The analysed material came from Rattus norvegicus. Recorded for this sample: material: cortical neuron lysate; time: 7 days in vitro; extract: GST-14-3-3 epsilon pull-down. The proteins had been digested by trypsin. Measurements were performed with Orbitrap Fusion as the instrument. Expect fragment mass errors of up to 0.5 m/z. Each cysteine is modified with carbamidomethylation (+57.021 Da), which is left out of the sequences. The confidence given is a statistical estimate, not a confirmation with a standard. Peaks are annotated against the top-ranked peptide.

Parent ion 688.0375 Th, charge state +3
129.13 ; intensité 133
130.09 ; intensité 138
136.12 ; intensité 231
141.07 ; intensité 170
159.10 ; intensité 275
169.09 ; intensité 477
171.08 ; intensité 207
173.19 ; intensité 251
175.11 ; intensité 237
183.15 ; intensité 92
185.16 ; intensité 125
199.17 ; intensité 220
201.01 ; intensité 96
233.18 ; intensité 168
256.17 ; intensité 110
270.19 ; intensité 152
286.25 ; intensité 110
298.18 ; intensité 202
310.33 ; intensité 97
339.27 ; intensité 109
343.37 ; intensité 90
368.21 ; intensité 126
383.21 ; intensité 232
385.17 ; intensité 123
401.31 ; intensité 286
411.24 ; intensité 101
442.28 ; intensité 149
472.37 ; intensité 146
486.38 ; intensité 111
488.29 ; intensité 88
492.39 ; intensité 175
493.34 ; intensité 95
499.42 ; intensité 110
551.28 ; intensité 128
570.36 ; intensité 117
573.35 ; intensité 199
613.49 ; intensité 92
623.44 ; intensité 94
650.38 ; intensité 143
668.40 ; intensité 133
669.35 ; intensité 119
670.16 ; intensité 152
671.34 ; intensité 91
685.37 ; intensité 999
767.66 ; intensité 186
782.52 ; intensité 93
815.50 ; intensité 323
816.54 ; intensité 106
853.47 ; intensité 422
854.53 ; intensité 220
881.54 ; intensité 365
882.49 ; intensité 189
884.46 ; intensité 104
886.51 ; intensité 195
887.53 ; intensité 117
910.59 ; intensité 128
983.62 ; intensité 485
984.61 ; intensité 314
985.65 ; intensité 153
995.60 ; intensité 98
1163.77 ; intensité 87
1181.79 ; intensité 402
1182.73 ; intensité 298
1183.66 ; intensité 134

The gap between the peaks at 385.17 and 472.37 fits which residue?
Gap 87.20: serine (S), residue mass 87.03.

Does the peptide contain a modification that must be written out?
Negative.

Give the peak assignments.
y1+ = 175.11, b2+ = 256.17, y2-H2O+ = 270.19, b6++ = 343.37, y3+ = 385.17, b4+ = 442.28, y4+ = 472.37, y9++ = 492.39, b5+ = 570.36, y5+ = 573.35, y6-H2O+ or b6-NH3+ = 668.40, b6+ = 685.37, b7+ = 782.52, y7+ = 815.50, y7+ isotope = 816.54, a8+ = 853.47, b8+ = 881.54, b8+ isotope = 882.49, y8+ = 886.51, y8+ isotope = 887.53, y9+ = 983.62, y9+ isotope = 984.61, y11+ = 1181.79, y11+ isotope = 1182.73

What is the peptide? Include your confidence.
RVGEQDPVPTPAELTSPIR
P(correct): 99%

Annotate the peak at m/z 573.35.
m/z 573.35: y5+, the last 5 residues (TSPIR), charge 1+.

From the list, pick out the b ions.
b2, b4, b5, b6, b7 and b8.